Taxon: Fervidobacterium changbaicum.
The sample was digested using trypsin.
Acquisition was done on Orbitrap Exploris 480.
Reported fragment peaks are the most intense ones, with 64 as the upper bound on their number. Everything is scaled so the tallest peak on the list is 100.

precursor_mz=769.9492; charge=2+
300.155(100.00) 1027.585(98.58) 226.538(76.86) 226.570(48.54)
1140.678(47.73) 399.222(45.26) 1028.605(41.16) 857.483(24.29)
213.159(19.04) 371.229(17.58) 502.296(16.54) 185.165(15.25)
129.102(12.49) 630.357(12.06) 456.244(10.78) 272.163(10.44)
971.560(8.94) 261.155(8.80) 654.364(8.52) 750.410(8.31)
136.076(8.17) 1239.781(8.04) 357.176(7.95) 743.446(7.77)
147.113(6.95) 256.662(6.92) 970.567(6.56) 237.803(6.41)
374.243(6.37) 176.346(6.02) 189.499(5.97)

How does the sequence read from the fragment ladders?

Converting the precursor at m/z 769.9492 (2+) to neutral mass gives 1537.884 Da.

Reading from the C-terminal end, the y series starts at water plus a proton (19.018):
y1 147.113: +128.095 = K
y2 261.155: +114.042 = N
y3 374.243: +113.088 = L/I
y4 502.296: +128.053 = Q
y5 630.357: +128.061 = Q
y6 743.446: +113.089 = L/I
y7 857.483: +114.037 = N
y8 970.567: +113.084 = L/I
y9 1027.585: +57.018 = G
y10 1140.678: +113.093 = L/I
What remains between the final y ion and the whole peptide (MH+)? 398.21 = a gap that this step does not resolve

Here is the b series, read from the N-terminus and starting from a proton (1.007):
b? 300.155: +299.148 = a gap consistent with L/I + W
b? 399.222: +99.067 = V

Together the steps give (299.148 Da)VLGLNLQQLNK, with each open stretch written as its mass. Leu and Ile weigh the same, so both are written L.

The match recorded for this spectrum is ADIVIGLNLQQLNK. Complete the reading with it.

Gap 299.148 -> ADI (299.148)
The peptide's calculated mass is 1537.883 Da.

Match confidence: 0.99
Labelled peaks:
m/z 129.102: y1-H2O+
m/z 147.113: y1+
m/z 185.165: IV-CO internal
m/z 213.159: IV internal
m/z 261.155: y2+
m/z 272.163: a3+
m/z 300.155: b3+
m/z 371.229: a4+
m/z 374.243: y3+
m/z 399.222: b4+
m/z 502.296: y4+
m/z 630.357: y5+
m/z 743.446: y6+
m/z 857.483: y7+
m/z 970.567: y8+
m/z 1027.585: y9+
m/z 1140.678: y10+